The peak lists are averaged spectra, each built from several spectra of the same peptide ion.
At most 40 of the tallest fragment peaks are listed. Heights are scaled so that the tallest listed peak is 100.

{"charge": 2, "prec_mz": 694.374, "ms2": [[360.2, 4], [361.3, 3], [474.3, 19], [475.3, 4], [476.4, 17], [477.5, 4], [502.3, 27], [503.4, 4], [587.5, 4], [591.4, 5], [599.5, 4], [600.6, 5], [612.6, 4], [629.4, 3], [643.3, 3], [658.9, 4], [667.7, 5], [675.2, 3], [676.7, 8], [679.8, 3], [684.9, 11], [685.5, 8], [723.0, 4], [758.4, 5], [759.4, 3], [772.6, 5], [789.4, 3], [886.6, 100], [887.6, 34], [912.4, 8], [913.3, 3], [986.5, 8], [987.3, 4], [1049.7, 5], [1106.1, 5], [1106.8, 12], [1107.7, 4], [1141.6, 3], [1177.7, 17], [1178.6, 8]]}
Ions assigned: 476.4 [y4], 591.4 [y5], 789.4 [y7], 886.6 [y8], 1049.7 [y9], 1106.8 [y10], 1177.7 [y11], 502.3 [b5], 599.5 [b6], 912.4 [b9], 772.6 [y7-NH3], 474.3 [a5], 685.5 [precursor-H2O++], 477.5 [y4 M+1], 503.4 [b5 M+1], 887.6 [y8 M+1], 913.3 [b9 M+1], 1107.7 [y10 M+1], 1178.6 [y11 M+1]
Best candidate: PLAGYPVVDMGIR, 99%
Mods: none; Theoretical neutral mass: 1386.7330 Da

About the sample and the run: Organism: Escherichia coli. Frag. method: CID. Low-resolution MS/MS; allow 0.5 m/z on fragment masses.